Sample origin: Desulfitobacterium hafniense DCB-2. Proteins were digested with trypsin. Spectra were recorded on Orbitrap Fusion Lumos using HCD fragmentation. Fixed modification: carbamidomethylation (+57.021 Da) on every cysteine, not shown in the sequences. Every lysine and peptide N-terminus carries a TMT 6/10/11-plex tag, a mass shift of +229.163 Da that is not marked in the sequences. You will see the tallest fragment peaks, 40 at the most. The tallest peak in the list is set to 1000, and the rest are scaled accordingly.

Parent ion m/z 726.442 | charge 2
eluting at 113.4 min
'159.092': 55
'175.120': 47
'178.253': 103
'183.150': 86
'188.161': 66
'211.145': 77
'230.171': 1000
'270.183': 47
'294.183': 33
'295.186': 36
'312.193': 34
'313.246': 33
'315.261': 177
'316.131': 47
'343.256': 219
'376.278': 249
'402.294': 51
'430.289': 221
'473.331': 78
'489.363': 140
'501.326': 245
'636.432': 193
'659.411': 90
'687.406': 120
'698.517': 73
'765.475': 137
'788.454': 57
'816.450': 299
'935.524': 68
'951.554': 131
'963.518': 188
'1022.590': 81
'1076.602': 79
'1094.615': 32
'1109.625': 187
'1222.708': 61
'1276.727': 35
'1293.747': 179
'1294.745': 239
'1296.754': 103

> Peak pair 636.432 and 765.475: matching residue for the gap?
Here the gap is 129.043, a match for glutamate (E) with its residue mass of 129.043.

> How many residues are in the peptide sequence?
Its length is 8 residues.

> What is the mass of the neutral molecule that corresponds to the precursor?
Taking the proton mass 1.00728 off the m/z and then multiplying by 2 gives 1450.869 Da.

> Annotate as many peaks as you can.
ion	m/z
imm W	159.09
cleaved tag	230.17
a1	315.26
internal WE	316.13
b1	343.26
y1	376.28
a2	402.29
b2	430.29
a3	473.33
y2	489.36
b3	501.33
y3	636.43
a4	659.41
b4	687.41
y4	765.48
a5	788.45
b5	816.45
a6	935.52
y5	951.55
b6	963.52
y6	1022.59
b7	1076.60
y7	1109.63

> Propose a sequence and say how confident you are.
LSAWEFLK
P(correct): 99%

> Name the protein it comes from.
ABC transporter related (Dhaf_2557, B8FV75), residues 93 to 100.

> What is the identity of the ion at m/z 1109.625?
m/z 1109.625 is due to y7, that is, the last 7 residues (SAWEFLK), charge 1+.

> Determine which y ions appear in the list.
y1, y2, y3, y4, y5, y6 and y7.

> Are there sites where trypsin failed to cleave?
It has none.